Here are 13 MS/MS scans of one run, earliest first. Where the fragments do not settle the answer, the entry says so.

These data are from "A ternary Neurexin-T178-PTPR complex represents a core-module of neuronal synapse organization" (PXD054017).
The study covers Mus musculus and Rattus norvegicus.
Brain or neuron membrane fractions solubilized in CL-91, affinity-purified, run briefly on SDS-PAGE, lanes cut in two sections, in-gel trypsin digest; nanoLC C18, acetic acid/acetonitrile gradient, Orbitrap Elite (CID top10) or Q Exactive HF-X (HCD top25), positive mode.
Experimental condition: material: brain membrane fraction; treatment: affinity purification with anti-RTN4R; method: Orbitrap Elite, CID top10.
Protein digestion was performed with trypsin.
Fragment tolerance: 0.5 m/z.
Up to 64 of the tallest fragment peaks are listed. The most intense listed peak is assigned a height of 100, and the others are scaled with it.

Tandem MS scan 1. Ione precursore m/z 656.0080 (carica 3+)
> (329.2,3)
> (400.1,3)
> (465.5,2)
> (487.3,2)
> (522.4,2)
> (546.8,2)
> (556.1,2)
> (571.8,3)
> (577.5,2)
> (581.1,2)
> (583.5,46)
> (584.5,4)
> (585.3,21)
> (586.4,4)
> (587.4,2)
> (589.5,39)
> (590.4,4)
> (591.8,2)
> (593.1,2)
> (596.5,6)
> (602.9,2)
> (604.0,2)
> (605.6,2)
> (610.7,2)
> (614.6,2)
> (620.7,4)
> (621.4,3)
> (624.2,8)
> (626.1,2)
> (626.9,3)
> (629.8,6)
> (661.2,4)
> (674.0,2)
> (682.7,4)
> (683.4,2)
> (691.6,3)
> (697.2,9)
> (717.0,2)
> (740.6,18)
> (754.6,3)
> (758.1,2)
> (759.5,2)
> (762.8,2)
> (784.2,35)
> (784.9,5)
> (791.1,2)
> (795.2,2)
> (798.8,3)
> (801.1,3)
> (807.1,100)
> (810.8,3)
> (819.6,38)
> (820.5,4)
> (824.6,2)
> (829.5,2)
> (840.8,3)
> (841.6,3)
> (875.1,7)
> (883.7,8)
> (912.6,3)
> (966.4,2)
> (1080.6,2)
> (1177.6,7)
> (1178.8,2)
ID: AEQASSSKPPAAK(cam)APQQGR
Reliability: leaning, 70%
Other contenders: anything else [doubtful, 30%]
What each peak is:
mz,ion
329.2,b3
400.1,b4
487.3,b5
583.5,y17-H2O+++
585.3,y5
586.4,y5 13C
589.5,y11++ or y17+++
661.2,b7
691.6,b14++
697.2,y13++
740.6,y14++
784.2,y15++
819.6,y16++
883.7,y17++
912.6,y8
1080.6,y10
1177.6,y11
1178.8,y11 13C

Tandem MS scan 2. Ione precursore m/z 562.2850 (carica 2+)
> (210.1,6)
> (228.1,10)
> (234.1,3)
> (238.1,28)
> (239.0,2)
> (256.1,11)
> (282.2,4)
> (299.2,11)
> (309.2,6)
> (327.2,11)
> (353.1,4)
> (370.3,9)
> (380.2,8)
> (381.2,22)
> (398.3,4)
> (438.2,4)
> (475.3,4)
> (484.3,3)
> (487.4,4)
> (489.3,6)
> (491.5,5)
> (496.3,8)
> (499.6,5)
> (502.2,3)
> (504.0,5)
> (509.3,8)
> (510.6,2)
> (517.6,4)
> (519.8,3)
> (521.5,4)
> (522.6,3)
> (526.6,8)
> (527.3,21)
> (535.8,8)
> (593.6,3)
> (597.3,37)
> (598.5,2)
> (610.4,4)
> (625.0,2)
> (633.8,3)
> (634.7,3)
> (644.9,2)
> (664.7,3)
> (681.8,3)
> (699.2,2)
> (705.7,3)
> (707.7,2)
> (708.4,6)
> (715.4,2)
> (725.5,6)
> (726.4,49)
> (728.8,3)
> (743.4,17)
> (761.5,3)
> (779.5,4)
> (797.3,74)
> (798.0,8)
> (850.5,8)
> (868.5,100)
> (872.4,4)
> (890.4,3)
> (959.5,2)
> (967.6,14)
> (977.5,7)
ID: (fo)-KVAAETDFSK
Reliability: fairly confident, 90%
Other contenders: none close
What each peak is:
mz,ion
228.1,a2
234.1,y2
238.1,b2-H2O
256.1,b2
299.2,a3
309.2,b3-H2O
327.2,b3
370.3,a4
380.2,b4-H2O
381.2,y3 or b4-NH3
398.3,b4
484.3,y9++
496.3,y4
509.3,b5-H2O
527.3,b5
597.3,y5
610.4,b6-H2O
708.4,y6-H2O
715.4,a7
726.4,y6
743.4,b7
779.5,y7-H2O
797.3,y7
850.5,y8-H2O
868.5,y8
872.4,b8-H2O
890.4,b8
959.5,b9-H2O
967.6,y9
977.5,b9

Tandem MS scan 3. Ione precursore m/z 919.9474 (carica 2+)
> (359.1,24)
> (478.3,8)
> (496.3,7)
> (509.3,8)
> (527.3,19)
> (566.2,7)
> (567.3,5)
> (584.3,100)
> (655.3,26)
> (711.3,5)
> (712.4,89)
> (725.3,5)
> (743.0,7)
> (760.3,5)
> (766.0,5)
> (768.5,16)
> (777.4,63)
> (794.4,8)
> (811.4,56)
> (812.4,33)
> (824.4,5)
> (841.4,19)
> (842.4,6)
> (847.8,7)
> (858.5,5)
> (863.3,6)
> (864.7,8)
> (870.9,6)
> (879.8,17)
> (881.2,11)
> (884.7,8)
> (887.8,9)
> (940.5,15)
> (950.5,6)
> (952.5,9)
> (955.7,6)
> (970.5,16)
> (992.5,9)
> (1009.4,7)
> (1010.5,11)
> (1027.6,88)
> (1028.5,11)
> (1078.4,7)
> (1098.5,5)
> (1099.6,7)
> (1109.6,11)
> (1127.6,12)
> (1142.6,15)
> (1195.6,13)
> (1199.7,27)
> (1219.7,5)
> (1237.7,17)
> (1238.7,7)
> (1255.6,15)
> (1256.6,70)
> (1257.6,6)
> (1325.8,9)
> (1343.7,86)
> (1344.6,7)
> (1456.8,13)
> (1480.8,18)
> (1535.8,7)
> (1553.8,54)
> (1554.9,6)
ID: (fo)-EKPLSGGDSEVGAPQPSR
Reliability: fairly confident, 85%
Other contenders: anything else [doubtful, 15%]
What each peak is:
mz,ion
359.1,y3
478.3,b4-H2O
496.3,b4
584.3,y5
655.3,y6
712.4,y7
768.5,y16-H2O++
777.4,y16++
794.4,b8-H2O
811.4,y8
841.4,y17++
940.5,y9
1010.5,b10-H2O or y10-NH3
1027.6,y10
1028.5,b10
1099.6,a11
1109.6,b11-H2O
1127.6,b11
1142.6,y11
1199.7,y12
1237.7,b13-H2O
1255.6,b13
1256.6,y13
1257.6,y13 13C
1343.7,y14
1344.6,y14 13C
1456.8,y15
1480.8,b15
1535.8,y16-H2O
1553.8,y16
1554.9,y16 13C

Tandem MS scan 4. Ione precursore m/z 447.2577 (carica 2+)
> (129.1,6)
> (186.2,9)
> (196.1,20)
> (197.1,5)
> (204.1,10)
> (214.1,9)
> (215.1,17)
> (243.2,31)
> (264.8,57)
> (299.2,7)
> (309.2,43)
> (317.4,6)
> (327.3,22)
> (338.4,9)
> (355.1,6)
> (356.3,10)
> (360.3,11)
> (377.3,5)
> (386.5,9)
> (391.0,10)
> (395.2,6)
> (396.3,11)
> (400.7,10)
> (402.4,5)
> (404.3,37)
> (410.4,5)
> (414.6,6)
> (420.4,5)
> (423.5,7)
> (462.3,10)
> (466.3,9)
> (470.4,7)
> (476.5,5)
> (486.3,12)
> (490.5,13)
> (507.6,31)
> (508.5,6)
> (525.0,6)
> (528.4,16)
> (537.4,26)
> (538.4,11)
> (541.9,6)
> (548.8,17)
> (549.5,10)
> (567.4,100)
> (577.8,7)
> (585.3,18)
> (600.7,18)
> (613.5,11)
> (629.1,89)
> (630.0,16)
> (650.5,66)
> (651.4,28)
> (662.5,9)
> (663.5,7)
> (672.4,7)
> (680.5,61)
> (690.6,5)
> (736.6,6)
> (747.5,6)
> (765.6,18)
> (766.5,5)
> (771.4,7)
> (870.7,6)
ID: (fo)-GKLYSLGK
Reliability: leaning, 70%
Other contenders: GK(fo)LYSLGK [doubtful, 15%]; anything else [doubtful, 15%]
Positional isomers that this scan does not fully resolve.
What each peak is (top candidate):
mz,ion
129.1,y1-H2O
186.2,a2 or y2-H2O
196.1,b2-H2O
204.1,y2
214.1,b2
309.2,b3-H2O
317.4,y3
327.3,b3
404.3,y4
462.3,a4
567.4,y5
662.5,y6-H2O or a6
672.4,b6-H2O
680.5,y6
690.6,b6
747.5,b7

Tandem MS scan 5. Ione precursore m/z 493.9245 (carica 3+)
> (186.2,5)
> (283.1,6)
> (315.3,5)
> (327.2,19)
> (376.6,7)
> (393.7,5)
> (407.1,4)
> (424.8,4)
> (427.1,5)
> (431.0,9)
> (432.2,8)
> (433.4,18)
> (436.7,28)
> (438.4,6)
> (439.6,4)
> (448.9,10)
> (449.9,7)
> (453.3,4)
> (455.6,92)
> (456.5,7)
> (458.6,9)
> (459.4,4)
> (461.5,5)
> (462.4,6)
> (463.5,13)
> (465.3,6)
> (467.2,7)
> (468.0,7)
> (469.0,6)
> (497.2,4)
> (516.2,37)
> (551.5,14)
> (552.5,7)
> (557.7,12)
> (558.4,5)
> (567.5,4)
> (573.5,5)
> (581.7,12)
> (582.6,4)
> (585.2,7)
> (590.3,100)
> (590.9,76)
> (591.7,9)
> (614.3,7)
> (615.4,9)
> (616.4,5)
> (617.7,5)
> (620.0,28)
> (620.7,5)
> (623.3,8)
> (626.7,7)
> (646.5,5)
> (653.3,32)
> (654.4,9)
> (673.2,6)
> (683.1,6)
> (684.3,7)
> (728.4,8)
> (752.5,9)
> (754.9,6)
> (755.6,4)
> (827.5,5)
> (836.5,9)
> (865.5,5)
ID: DGKWQIVHFH(cam)R
Reliability: tentative, 55%
Other contenders: DGKWQIVH(cam)FHR [doubtful, 20%]; anything else [doubtful, 25%]
Positional isomers that this scan does not fully resolve.
What each peak is (top candidate):
mz,ion
283.1,b3-H2O
327.2,y4++
433.4,y6++
455.6,y10+++
516.2,y3
590.3,y8++
615.4,b5
616.4,b5 13C
653.3,y4
728.4,b6
752.5,y5
827.5,b7
865.5,y6

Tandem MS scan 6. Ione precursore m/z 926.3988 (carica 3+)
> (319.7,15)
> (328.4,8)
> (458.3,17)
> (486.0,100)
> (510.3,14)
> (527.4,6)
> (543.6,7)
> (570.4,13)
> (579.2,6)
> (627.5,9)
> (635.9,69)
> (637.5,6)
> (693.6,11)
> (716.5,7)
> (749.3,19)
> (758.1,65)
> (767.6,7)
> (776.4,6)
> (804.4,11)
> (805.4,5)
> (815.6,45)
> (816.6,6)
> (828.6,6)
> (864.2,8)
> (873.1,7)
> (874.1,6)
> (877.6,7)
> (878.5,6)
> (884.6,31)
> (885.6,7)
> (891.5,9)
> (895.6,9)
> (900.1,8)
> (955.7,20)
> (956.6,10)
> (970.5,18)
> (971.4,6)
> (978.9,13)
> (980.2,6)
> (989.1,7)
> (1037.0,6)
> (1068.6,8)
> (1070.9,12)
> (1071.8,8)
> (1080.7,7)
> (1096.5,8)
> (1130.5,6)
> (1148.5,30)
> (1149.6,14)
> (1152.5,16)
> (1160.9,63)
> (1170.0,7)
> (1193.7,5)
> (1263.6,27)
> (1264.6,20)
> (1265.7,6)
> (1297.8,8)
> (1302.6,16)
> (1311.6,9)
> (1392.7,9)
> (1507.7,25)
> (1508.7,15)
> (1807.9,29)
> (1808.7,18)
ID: (fo)-RSADC(cam)SVQTDDEDNADWEQPVRR
Reliability: leaning, 65%
Other contenders: RS(fo)ADC(cam)SVQTDDEDNADWEQPVRR [doubtful, 10%]; anything else [doubtful, 25%]
Positional isomers that this scan does not fully resolve.
What each peak is (top candidate):
mz,ion
328.4,y5++
458.3,b4
486.0,y7++
510.3,y4-NH3
527.4,y4
543.6,y8++
579.2,y9++
635.9,y10++
637.5,y5-H2O
693.6,y11++
758.1,y12++
767.6,y6-NH3
776.4,a7
804.4,b7
805.4,b7 13C
815.6,y13++
873.1,y14++
895.6,b16-H2O++
970.5,y7
971.4,y7 13C
978.9,y16-H2O++ or y16-NH3++
1037.0,y17++
1068.6,y8-NH3
1080.7,y18++
1130.5,b10-H2O
1148.5,b10
1149.6,b10 13C
1160.9,y19++
1263.6,b11
1264.6,b11 13C
1392.7,b12
1507.7,b13
1508.7,b13 13C
1807.9,b16
1808.7,b16 13C

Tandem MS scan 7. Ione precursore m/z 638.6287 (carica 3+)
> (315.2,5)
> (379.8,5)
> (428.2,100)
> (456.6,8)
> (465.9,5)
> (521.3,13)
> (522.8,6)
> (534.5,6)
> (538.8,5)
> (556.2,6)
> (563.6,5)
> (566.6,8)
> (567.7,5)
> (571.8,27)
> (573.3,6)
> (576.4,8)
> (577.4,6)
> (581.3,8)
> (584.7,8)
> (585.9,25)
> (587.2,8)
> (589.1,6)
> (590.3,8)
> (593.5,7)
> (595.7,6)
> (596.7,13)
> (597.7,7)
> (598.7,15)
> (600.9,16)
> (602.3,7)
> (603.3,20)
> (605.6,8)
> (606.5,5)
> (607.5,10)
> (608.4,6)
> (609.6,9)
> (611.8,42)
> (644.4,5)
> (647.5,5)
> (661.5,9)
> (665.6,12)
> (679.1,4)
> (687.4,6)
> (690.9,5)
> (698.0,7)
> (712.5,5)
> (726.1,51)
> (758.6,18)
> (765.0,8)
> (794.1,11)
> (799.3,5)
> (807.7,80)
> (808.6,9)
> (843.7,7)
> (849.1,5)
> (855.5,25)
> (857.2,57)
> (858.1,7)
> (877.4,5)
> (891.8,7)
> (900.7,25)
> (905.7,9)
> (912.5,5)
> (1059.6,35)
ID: (fo)-GGGDADTRATEPPAWTGAR
Reliability: leaning, 70%
Other contenders: anything else [doubtful, 30%]
What each peak is:
mz,ion
315.2,b4
428.2,y8++
465.9,b10++
521.3,b11-H2O++
602.3,b7
644.4,y6-NH3
661.5,y6
758.6,y7
765.0,y14++
855.5,y8
912.5,b10-H2O
1059.6,b11

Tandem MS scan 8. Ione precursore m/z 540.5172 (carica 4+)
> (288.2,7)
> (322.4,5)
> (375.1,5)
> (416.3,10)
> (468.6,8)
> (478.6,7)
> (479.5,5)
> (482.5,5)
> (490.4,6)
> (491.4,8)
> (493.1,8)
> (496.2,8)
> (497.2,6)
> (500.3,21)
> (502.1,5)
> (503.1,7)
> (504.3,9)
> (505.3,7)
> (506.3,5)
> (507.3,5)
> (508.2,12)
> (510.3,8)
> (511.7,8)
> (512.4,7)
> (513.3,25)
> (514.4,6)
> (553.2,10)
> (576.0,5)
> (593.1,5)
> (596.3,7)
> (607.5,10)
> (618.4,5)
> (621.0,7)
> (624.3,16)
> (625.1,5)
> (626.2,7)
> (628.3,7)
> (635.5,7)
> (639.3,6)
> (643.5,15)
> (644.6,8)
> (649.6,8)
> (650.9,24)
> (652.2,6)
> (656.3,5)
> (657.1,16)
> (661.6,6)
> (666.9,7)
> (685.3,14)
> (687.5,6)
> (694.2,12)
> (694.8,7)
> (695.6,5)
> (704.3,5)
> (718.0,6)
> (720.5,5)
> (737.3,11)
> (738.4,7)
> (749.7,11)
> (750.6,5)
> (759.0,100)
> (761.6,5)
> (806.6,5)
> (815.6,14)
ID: (cam)-GLGEHRDYLSDSELNQLR
Reliability: doubtful, 30%
Other contenders: GLGEH(cam)RDYLSDSELNQLR [doubtful, 20%]; GLGE(cam)HRDYLSDSELNQLR [doubtful, 10%]; GLGEHRD(cam)YLSDSELNQLR [doubtful, 10%]; anything else [doubtful, 30%]
Positional isomers that this scan does not fully resolve.
What each peak is (top candidate):
mz,ion
288.2,y2
416.3,y3
513.3,y4-NH3
514.4,y4-NH3 13C
643.5,y5
644.6,y5 13C
650.9,b11++
685.3,b12-H2O++
694.2,b12++
759.0,b13++
815.6,b14++

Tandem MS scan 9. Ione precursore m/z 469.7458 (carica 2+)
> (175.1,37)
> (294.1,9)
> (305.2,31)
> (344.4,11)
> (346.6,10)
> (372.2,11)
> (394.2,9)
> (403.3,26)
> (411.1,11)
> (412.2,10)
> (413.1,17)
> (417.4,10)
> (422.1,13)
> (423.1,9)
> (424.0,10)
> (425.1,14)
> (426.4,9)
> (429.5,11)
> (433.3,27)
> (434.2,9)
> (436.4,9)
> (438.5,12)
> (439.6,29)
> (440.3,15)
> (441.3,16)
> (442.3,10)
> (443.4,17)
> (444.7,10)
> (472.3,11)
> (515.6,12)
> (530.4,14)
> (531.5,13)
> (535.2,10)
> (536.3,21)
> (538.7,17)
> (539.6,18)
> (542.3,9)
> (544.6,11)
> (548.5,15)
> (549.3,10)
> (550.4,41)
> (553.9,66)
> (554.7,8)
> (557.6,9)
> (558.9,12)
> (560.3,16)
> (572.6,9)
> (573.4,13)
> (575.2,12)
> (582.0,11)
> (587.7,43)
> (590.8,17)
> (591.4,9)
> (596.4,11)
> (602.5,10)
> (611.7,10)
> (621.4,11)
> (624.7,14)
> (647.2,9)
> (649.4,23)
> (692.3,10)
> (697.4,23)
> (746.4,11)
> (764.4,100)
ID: (fo)-GRFFIDR
Reliability: fairly confident, 90%
Other contenders: none close
What each peak is:
mz,ion
175.1,y1
372.2,b3-NH3
403.3,y3
536.3,b4
550.4,y4
649.4,b5
697.4,y5
746.4,b6-H2O
764.4,b6

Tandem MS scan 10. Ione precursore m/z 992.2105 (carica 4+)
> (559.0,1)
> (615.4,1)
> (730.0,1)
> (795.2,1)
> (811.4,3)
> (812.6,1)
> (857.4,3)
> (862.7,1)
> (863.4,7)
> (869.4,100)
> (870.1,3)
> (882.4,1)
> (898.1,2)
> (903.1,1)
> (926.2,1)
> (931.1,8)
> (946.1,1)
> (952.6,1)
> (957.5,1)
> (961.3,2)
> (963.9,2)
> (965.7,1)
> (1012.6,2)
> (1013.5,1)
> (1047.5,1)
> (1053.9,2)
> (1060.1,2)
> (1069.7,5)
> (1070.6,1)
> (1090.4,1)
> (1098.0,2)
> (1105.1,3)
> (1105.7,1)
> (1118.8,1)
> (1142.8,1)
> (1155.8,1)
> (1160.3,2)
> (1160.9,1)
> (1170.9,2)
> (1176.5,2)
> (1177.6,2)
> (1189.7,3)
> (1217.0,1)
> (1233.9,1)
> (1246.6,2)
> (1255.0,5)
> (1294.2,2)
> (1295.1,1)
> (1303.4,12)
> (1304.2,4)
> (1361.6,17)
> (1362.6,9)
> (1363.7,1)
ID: (fo)-SPSTSSTIHSYGQPPTTANYGSQTEELPHAPSGPPGSGR
Reliability: leaning, 65%
Other contenders: anything else [doubtful, 35%]
What each peak is:
mz,ion
811.4,y9
812.6,y9 13C
869.4,y26+++
931.1,y19++ or y28+++
1069.7,y21++
1105.1,y22++
1189.7,b23++
1255.0,y25++
1294.2,y26-H2O++
1303.4,y26++
1361.6,b13
1362.6,b13 13C

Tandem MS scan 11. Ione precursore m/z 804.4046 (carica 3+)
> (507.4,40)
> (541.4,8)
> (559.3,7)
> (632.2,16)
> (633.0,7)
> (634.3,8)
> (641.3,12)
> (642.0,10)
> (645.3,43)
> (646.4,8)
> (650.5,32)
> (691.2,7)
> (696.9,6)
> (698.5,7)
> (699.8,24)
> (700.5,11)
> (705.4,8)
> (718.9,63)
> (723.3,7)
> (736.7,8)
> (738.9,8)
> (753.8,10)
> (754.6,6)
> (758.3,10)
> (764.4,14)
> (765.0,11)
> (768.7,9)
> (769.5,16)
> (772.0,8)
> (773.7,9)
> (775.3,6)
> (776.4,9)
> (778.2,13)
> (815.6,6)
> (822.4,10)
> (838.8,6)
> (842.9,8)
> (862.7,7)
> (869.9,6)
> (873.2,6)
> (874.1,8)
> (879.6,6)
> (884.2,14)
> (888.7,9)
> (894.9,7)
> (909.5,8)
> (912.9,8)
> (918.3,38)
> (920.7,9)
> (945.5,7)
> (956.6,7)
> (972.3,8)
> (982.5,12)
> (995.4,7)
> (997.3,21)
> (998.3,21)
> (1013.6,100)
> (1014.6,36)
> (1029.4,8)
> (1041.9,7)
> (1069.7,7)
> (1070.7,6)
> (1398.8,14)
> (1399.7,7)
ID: (fo)-VTTSC(cam)PQQGLQAVPTGIPASSQR
Reliability: doubtful, 35%
Other contenders: anything else [leaning, 65%]
What each peak is:
mz,ion
507.4,y10++
559.3,b5-H2O
641.3,b12-H2O++
645.3,y6
646.4,y6 13C
650.5,b12++
699.8,b13++
758.3,y7
815.6,y8
884.2,b17++
918.3,y18++
1013.6,y10
1014.6,y10 13C
1398.8,b13
1399.7,b13 13C

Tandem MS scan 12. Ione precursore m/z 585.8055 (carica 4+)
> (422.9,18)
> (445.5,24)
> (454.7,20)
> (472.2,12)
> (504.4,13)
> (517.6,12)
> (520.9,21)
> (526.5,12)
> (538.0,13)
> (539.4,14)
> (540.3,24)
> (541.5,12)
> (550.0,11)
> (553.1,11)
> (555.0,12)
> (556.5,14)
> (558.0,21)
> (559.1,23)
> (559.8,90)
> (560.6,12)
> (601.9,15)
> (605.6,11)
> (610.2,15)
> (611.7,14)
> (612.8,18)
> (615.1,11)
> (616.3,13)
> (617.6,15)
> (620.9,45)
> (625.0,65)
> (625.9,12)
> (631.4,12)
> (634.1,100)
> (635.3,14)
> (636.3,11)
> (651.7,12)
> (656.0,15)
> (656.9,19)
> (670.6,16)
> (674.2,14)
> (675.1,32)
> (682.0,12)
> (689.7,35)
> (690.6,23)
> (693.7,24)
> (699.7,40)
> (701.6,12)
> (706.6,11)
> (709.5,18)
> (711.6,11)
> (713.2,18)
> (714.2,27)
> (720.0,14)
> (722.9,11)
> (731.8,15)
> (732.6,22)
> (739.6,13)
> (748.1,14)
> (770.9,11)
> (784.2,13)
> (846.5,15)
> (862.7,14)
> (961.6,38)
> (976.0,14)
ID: IITH(cam)PNFNGNTLDNDIMLIK
Reliability: doubtful, 25%
Other contenders: (cam)-IITHPNFNGNTLDNDIMLIK [doubtful, 5%]; anything else [leaning, 70%]
Positional isomers that this scan does not fully resolve.
What each peak is (top candidate):
mz,ion
504.4,y4
526.5,b9++
617.6,y5
625.0,b11-H2O++
634.1,b11++
674.2,y12++
732.6,y6
748.1,b13++
846.5,y7
862.7,b15++
961.6,y8

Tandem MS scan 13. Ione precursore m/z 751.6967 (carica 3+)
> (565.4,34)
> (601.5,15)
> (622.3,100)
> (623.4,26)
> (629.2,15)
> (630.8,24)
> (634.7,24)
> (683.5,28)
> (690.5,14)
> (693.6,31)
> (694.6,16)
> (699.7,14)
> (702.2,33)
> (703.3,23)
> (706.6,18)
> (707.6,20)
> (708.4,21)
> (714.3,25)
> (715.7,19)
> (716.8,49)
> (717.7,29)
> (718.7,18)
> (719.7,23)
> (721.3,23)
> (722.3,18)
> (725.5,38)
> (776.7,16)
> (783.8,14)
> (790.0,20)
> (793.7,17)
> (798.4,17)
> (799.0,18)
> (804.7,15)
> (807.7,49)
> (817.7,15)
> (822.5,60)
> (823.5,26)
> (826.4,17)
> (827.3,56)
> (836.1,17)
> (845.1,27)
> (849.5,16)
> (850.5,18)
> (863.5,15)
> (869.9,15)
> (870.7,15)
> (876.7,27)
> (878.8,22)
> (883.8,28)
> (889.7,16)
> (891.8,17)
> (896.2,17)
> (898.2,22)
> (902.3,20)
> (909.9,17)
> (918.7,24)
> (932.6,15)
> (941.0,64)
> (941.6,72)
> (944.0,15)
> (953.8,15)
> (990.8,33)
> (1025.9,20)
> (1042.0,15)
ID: DSAVDLSSLKHS(fo)YSLGFADGR
Reliability: doubtful, 35%
Other contenders: DSAVDLSS(fo)LKHSYSLGFADGR [doubtful, 20%]; DSAVDLS(fo)SLKHSYSLGFADGR [doubtful, 10%]; DSAVDLSSLK(fo)HSYSLGFADGR [doubtful, 10%]; anything else [doubtful, 25%]
Positional isomers that this scan does not fully resolve.
What each peak is (top candidate):
mz,ion
565.4,y5
601.5,b6
622.3,y6
623.4,y6 13C
683.5,y12++
716.8,b13++
807.7,b15-H2O++
822.5,y8
823.5,y8 13C
827.3,y15++
845.1,b16++
883.8,y16++
918.7,b17++
941.0,y17++
990.8,y18++